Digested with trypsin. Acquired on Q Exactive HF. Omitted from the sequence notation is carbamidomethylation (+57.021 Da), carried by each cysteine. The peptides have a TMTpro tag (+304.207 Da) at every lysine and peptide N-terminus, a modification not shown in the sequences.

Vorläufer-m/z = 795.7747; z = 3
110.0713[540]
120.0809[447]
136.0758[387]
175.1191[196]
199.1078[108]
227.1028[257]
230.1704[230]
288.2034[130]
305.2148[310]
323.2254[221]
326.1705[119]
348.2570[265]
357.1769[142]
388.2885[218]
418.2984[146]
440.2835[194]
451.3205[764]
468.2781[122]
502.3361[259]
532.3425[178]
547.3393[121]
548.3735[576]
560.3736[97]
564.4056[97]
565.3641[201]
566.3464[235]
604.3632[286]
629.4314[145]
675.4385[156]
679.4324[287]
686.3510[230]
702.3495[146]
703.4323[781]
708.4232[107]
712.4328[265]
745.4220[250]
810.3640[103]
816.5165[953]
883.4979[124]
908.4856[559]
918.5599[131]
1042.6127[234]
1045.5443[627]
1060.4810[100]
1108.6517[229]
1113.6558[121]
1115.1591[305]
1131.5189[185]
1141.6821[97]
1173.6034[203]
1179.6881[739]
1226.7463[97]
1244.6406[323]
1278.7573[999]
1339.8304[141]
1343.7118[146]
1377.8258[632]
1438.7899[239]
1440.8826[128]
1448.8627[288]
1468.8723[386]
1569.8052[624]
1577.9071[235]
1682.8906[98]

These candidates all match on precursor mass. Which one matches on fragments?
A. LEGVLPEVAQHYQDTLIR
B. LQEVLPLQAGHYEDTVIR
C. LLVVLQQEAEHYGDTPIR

A: LEGVLPEVAQHYQDTLIR. The number of matched b and y ions is 18 for A, 3 for B and 3 for C.

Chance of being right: 99%
Peak annotations: 175.1191 y1+ | 288.2034 y2+ | 502.3361 y4+ | 745.4220 y6+ | 908.4856 y7+ | 1045.5443 y8+ | 1173.6034 y9+ | 1244.6406 y10+ | 1343.7118 y11+ | 1569.8052 y13+ | 1682.8906 y14+ | 418.2984 b1+ | 547.3393 b2+ | 604.3632 b3+ | 703.4323 b4+ | 816.5165 b5+ | 1042.6127 b7+ | 1141.6821 b8+ | 675.4385 a4+ | 326.1705 internal PEV | 110.0713 imm H | 136.0758 imm Y | 305.2148 tag ion